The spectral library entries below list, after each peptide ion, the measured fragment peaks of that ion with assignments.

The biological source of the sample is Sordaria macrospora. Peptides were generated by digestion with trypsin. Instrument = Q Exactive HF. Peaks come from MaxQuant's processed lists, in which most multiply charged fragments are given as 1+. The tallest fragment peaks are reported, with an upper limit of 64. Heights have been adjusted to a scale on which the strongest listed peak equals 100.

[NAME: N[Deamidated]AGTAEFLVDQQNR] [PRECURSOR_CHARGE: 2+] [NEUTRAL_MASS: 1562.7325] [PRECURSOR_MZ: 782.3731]
m/e	Intensity	Ion
113.072	4
120.081	4	imm(F)
141.066	21
159.077	25	a_2
173.093	5	int(TA)
175.119	12	y_1
187.072	17	b_2
187.144	13
201.088	8	int(AE)
212.103	14	int(AGT-H2O)
230.114	6	int(AGT)
243.098	5
244.093	18	b_3
258.109	4
270.108	4
272.163	4
281.126	4
289.162	9	y_2
299.136	10
302.135	4	int(TAE)
309.120	4
317.146	5	a_4
327.130	23	b_4-H2O
341.147	6
345.141	12	b_4
348.157	7	int(AEF)
352.163	7
353.144	6
359.157	7	int(GTAE)
370.170	8
380.155	5
398.167	28	b_5-H2O
416.179	6	b_5
417.224	12	y_3
430.193	3
438.161	7
448.202	3
482.189	4
488.215	4
499.213	4
509.199	8
517.228	3
527.204	12
528.261	10
545.285	69	y_4
601.298	3	y_10-H2O^2
643.279	8	y_5-NH3
660.307	85	y_5
674.279	10	b_7-H2O
692.289	11	b_7
742.345	6	y_6-NH3
759.376	91	y_6
787.361	6	b_8-H2O
805.380	4	b_8
855.434	4	y_7-NH3
872.461	84	y_7
1002.501	5	y_8-NH3
1019.528	100	y_8
1130.564	11	y_9-H2O
1148.570	72	y_9
1219.608	62	y_10
1320.651	7	y_11
1350.638	4
1377.665	8	y_12
P(correct): 99%

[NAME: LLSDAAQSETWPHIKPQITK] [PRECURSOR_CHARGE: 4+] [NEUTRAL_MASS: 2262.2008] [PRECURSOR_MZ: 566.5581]
m/e	Intensity	Ion
120.081	32
129.066	9
129.103	25	y_1-H2O
130.087	11	y_1-NH3
136.076	24
147.113	20	y_1
159.092	26	imm(W)
170.093	12
173.129	100
175.120	22
185.165	9
187.108	9
187.145	15
197.129	12
199.181	45	a_2
201.124	42
203.067	18
209.104	20
215.140	10
227.176	16	b_2
233.166	16
235.121	15
248.161	10	y_2
254.150	9
262.138	9
274.103	26	int(SDA)
284.161	20
302.173	14
322.188	31
333.178	17
345.140	9	int(QSE)
377.203	10
438.217	9
453.230	9
490.289	9
519.275	9
582.271	60
586.359	26	y_5
632.364	10
645.371	10
647.338	31
653.349	12
667.362	11
695.354	34
714.457	11	y_6
716.384	90
744.353	17
761.382	37
775.345	9
823.416	25
827.539	9	y_7
829.461	13
869.427	11
870.421	22
874.466	15
885.502	38
930.518	60
964.597	13	y_8
1061.651	73	y_9
1112.535	15
1130.550	25
1348.782	9	y_11
1564.855	25	y_13
1675.880	16	y_14-NH3
P(correct): 99%

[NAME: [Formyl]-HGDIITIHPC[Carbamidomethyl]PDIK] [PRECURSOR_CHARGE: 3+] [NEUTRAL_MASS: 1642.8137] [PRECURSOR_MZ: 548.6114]
m/e	Intensity	Ion
120.081	26
129.103	59	y_1-H2O
130.087	42	y_1-NH3
136.076	55
138.066	8	a_1
147.113	70	y_1
159.092	8
166.062	38	b_1
175.120	15
181.098	15
185.165	20
186.124	9
187.145	9
195.090	10	a_2
201.124	10
213.088	11	int(PD)
213.161	8
217.138	14
223.084	11	b_2
230.097	12	int(PC[Carbamidomethyl]-CO)
242.187	12	y_2-H2O
258.091	66	int(PC[Carbamidomethyl])
260.197	100	y_2
286.137	10
320.099	8	b_3-H2O
338.110	57	b_3
373.117	13	int(C[Carbamidomethyl]PD)
405.189	8
423.200	25	a_4
433.184	8	b_4-H2O
451.194	56	b_4
470.171	48	int(PC[Carbamidomethyl]PD)
472.278	42	y_4
536.280	7
546.262	7
583.254	9	int(PC[Carbamidomethyl]PDI)
589.222	9
607.227	11
629.303	16
632.305	10	y_5
647.315	66	b_6-H2O
665.327	16	b_6
729.362	77	y_6
732.417	8
742.387	12
750.426	6
760.402	20	b_7-H2O
806.481	23
821.363	12
866.423	17	y_7
869.498	8
884.424	10
887.472	7
897.458	13	b_8-H2O
916.524	7
917.511	9
934.438	13
1080.548	8	y_9
1126.548	22
1151.632	11
1154.543	9	b_10-H2O
1172.557	9	b_10
1356.639	14
1366.619	37	b_12-H2O
P(correct): 90%

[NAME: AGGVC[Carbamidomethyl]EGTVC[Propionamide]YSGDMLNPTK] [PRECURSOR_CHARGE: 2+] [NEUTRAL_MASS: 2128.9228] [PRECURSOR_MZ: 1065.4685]
m/e	Intensity	Ion
147.059	5
147.113	8	y_1
186.088	13	b_3
199.108	4	int(PT)
240.135	4
248.161	9	y_2
257.161	38	a_4
285.156	19	b_4
290.081	18	int(C[Carbamidomethyl]E)
302.183	5
304.096	5	int(GDM)
327.203	8	y_3-H2O
341.182	6
345.214	81	y_3
346.118	6
347.102	14	int(C[Carbamidomethyl]EG)
361.118	6
369.177	7
384.152	11
417.191	10	a_5
430.139	15
438.198	5
441.247	5	y_4-H2O
442.231	14	y_4-NH3
445.187	8	b_5
448.149	6	int(C[Carbamidomethyl]EGT)
459.258	42	y_4
529.208	14
546.232	11	a_6
556.219	6	b_6-H2O
572.343	13	y_5
574.230	10	b_6
597.196	4
618.259	4
686.286	4
696.284	7
703.383	20	y_6
704.400	7
714.291	20	b_8-H2O
732.301	6	b_8
742.321	4
768.334	5
781.323	5
785.363	5
813.356	18	b_9-H2O
818.413	6	y_7
875.431	24	y_8
955.366	8
962.463	50	y_9
1125.528	45	y_10
1285.557	19
1299.572	100	y_11
1384.628	11
1398.640	36	y_12
1499.689	14	y_13
1538.696	6	y_14-H2O
1542.691	15
1556.711	49	y_14
1668.739	4	y_15-NH3
1671.739	6
1685.752	20	y_15
1827.762	6	y_16-H2O
1845.797	9	y_16
1847.757	5
P(correct): 90%